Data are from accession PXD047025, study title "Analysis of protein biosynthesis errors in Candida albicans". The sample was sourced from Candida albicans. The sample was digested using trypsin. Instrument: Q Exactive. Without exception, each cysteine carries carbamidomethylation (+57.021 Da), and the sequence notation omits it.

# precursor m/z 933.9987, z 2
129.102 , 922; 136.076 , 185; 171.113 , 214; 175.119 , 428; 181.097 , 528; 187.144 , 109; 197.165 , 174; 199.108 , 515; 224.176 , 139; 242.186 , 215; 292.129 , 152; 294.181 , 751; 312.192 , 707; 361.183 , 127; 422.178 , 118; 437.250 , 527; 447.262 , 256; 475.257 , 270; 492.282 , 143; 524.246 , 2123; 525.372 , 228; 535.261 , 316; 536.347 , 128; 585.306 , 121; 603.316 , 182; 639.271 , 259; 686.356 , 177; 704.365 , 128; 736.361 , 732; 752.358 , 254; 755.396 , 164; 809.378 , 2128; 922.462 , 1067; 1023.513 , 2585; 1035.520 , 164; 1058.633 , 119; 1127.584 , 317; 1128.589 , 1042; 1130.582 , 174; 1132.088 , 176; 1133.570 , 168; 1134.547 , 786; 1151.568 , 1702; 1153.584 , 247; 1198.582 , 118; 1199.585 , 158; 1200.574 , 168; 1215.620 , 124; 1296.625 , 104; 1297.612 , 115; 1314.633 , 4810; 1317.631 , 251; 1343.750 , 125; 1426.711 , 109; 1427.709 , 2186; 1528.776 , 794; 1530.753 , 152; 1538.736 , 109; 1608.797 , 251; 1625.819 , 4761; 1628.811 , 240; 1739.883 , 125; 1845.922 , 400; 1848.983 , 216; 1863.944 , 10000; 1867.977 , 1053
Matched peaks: 1314.633 y11, 1625.819 y14, 1023.513 y9, 1427.709 y12, 809.378 y7, 524.246 y4, 1151.568 y10, 922.462 y8, 1528.776 y13, 1134.547 y10-17, 294.181 internal-LPT-18, 312.192 internal-LPT, 181.097 internal-PT-18, 199.108 internal-PT, 175.119 y1, 475.257 internal-PTIY, 639.271 y5, 752.358 y6, 1608.797 y14-17, 242.186 b2, 171.113 internal-LG, 136.076 imm. Y, 603.316 internal-PTIYQ, 292.129 internal-YQ, 224.176 b2-18, 704.365 internal-PTIYQT, 536.347 b5-17, 361.183 y3, 1343.750 b12, 1058.633 b9, 1297.612 y11-17, 1296.625 y11-18
Sequence: KLPTIYQTLGLDYGER (99%)
Formula: C85H135N21O26 | Calculated mass: 1865.9887 Da | Mass error: -3.1 ppm | Share of listed intensity explained: 60% | Cleavages seen: 13 of 15 | Order not fixed by the main ion series: K1-L2, G14-E15